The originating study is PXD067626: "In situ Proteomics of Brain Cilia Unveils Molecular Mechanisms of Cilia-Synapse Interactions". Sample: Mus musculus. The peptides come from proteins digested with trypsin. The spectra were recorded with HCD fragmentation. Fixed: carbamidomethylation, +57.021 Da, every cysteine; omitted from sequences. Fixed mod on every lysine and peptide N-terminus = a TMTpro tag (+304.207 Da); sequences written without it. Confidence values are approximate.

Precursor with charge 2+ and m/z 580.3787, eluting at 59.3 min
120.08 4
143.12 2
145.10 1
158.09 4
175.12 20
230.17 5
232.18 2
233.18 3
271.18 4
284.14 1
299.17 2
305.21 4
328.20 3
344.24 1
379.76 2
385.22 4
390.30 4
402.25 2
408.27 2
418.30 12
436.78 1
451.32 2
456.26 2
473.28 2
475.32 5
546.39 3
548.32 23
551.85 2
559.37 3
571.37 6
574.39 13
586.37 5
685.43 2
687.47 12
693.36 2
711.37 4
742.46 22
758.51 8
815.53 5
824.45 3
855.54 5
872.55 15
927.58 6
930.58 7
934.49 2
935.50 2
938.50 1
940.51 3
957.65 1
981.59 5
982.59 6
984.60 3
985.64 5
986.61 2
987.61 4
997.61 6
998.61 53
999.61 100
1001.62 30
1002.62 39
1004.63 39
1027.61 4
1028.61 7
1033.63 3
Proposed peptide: LGVIAGGIR - very strong, 99%
Modified residues: only the fixed ones; Chemical formula: C46[13C]7H95N13[15N]2O13; Error: +1.6 ppm; Cleavages seen: 8 of 8; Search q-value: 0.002; Species: Mus musculus; Neutral mass: 1158.743 Da
Annotation: 742.46 -> y8 | 175.12 -> y1 | 872.55 -> b7 | 574.39 -> b3 | 418.30 -> b1 | 687.47 -> b4 | 758.51 -> b5 | 571.37 -> p-H2O 2+ | 985.64 -> b8 | 815.53 -> b6 | 475.32 -> b2 | 586.37 -> y6 | 385.22 -> y4-NH3 | 158.09 -> y1-NH3 | 305.21 -> tag ion | 271.18 -> y2-NH3 | 390.30 -> a1 | 546.39 -> a3 | 328.20 -> y3-NH3 | 456.26 -> y5-NH3 | 473.28 -> y5 | 685.43 -> y7 | 402.25 -> y4 | 299.17 -> int. IAGG | 957.65 -> a8